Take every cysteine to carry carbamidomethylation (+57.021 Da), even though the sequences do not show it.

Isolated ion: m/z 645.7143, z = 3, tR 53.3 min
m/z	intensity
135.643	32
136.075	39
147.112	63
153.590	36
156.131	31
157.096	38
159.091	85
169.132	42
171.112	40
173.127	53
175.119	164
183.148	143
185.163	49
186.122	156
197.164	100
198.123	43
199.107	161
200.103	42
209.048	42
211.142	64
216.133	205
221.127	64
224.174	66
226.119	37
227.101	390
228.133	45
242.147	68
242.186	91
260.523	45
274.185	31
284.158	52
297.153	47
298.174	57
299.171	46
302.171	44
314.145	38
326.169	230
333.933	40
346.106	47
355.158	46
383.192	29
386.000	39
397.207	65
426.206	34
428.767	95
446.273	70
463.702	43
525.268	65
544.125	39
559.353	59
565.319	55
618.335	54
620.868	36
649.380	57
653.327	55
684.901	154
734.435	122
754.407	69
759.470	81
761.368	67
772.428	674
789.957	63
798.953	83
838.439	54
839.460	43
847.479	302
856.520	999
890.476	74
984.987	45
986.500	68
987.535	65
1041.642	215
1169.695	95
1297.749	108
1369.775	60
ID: KLPEVAGAQGKPLSISALR
Est. probability: 0.99
PTMs: none
Monoisotopic mass: 1934.1313 Da
Error: -5.3 ppm
Intensity explained: 48%
Cleavages seen: 13 of 18
Protein: Uncharacterized protein (NITMOv2_4475, A0A0K2GIZ3)
Protein positions: 141-159
Neutral mass: 1934.121 Da
Order taken from the database: K1-L2, G10-K11, L13-S14, S16-L18
Interpreted peaks:
| m/z | ion |
|---|---|
| 175.119 | y1 |
| 446.273 | y4 |
| 559.353 | y5 |
| 759.470 | y7 |
| 856.520 | y8 |
| 428.767 | y8++ |
| 1041.642 | y10 |
| 1169.695 | y11 |
| 620.868 | y12++ |
| 1297.749 | y13 |
| 649.380 | y13++ |
| 684.901 | y14++ |
| 734.435 | y15++ |
| 798.953 | y16++ |
| 847.479 | y17++ |
| 565.319 | y17+++ |
| 242.186 | b2 |
| 789.957 | y16-H2O++ |
| 224.174 | b2-H2O |
| 200.103 | int AGA |
| 228.133 | int VAG |
| 298.174 | int PLS |
| 299.171 | int VAGA |
| 314.145 | int GAQG |
| 326.169 | int PEV |
| 397.207 | int PEVA |
| 525.268 | int PEVAGA |

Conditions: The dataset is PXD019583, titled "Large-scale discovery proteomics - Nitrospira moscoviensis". Sample from Nitrospira moscoviensis. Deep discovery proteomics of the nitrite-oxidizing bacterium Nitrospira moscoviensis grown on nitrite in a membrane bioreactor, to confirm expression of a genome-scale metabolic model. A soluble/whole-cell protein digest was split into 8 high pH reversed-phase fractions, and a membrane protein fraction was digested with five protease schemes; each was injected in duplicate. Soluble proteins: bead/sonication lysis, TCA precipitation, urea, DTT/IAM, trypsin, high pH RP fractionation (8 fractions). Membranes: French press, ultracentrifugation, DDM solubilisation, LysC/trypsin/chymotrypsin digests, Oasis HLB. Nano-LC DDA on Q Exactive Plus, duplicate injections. Sample conditions: run type: fraction series; strain: M-1; genome: NZ_CP011801.1; material: cells; medium: NOB mineral salts medium with nitrite; setting: membrane bioreactor, steady state; extract: soluble protein fraction, high pH reversed-phase fractionated; fraction: high pH fraction 6. Cleavage enzyme: trypsin.